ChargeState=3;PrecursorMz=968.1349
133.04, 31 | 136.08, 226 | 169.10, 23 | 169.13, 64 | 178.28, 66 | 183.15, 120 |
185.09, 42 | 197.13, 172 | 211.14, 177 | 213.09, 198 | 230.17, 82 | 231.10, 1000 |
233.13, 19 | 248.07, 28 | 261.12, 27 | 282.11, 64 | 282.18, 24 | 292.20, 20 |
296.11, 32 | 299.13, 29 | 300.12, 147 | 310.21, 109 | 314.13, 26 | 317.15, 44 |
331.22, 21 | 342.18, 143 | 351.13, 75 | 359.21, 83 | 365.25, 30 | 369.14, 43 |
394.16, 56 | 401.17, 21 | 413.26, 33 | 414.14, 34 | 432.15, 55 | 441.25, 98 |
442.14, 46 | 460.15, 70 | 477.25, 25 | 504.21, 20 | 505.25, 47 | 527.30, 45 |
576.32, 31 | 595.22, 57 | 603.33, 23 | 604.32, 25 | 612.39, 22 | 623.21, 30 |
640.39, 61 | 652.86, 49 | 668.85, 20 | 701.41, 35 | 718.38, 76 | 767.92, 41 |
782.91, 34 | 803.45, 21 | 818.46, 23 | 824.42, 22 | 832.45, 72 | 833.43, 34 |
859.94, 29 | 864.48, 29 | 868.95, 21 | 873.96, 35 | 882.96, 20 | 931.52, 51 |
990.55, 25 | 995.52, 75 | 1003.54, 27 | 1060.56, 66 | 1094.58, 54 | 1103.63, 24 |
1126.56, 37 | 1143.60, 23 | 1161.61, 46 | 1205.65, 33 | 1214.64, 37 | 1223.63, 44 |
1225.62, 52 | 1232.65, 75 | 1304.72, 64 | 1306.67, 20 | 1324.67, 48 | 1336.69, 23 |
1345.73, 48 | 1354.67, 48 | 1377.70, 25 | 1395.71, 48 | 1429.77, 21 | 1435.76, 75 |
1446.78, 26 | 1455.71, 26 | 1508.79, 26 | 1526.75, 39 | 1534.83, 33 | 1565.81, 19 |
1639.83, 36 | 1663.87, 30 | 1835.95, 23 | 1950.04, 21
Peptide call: VPIMYGGQTK(tmt)MVETALTPDSC(cam)YPD
Confidence in the match: very high, 99%
Error: +0.9 ppm
Cleavages seen: 12 of 23
Neutral mass: 2901.383 Da
Interpreted peaks:
- immonium C(cam), 133.04
- immonium Y, 136.08
- a2+, 169.13
- PI-CO internal, 183.15
- b2+, 197.13
- PI internal, 211.14
- y2-H2O+, 213.09
- intact tag, 230.17
- y2+, 231.10
- YP-CO internal, 233.13
- SC(cam) internal, 248.07
- YP internal, 261.12
- PDS-H2O internal, 282.11
- b3-H2O+, 292.20
- PDS internal, 300.12
- b3+, 310.21
- TPD internal, 314.13
- PIM internal, 342.18
- y3+, 394.16
- TPDS internal, 401.17
- a4+, 413.26
- b4+, 441.25
- PDSC(cam) internal, 460.15
- PIMY internal, 505.25
- a5+, 576.32
- b5+, 604.32
- y5-H2O+, 623.21
- b10++, 652.86
- b11++, 718.38
- b12++, 767.92
- b13++, 832.45
- b14-H2O++, 873.96
- b14++, 882.96
- b10+, 1304.72
- b11+, 1435.76
- b12+, 1534.83
- b13+, 1663.87
- b15+, 1835.95

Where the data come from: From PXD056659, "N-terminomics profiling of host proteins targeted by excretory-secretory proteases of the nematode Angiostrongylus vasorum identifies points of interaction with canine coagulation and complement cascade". Species in the dataset: Canis lupus familiaris and Angiostrongylus vasorum. Sample details: material: serum; health: healthy; tmt channels: Angiostrongylus vasorum ESP-treated and PBS control, 5 dogs each; extract: post-polymer N-terminal peptides (TAILS). The peptides come from proteins digested with trypsin. The peptide ions were fragmented by HCD; the mass spectrometer was Orbitrap Fusion Lumos.